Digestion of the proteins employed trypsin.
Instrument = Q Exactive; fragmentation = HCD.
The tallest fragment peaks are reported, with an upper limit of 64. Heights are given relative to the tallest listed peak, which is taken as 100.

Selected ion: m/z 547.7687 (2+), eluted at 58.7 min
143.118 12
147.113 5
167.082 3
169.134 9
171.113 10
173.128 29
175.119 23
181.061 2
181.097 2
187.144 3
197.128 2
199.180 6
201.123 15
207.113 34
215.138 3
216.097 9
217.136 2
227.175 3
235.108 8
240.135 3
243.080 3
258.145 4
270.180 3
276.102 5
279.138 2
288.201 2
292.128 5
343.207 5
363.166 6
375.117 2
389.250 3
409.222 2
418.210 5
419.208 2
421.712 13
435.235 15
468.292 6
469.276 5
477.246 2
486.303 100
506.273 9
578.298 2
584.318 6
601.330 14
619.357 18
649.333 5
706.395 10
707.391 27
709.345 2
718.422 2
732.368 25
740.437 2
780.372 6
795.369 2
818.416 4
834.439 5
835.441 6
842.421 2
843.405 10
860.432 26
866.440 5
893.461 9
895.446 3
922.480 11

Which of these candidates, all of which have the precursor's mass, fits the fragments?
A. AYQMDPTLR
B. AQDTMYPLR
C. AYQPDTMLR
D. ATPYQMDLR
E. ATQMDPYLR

Option A. Match counts for b and y ions: 9 for A, 3 for B, 6 for C, 2 for D and 2 for E.

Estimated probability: 0.99
Peak identities:
486.303 → y4
207.113 → a2
860.432 → y7
732.368 → y6
175.119 → y1
601.330 → y5
421.712 → y7-H2O 2+
843.405 → y7-NH3
235.108 → b2
363.166 → b3
468.292 → y4-H2O
292.128 → YQ internal
469.276 → y4-NH3
215.138 → TL internal
389.250 → y3
187.144 → TL-CO internal
288.201 → y2
197.128 → TL-H2O internal
842.421 → y7-H2O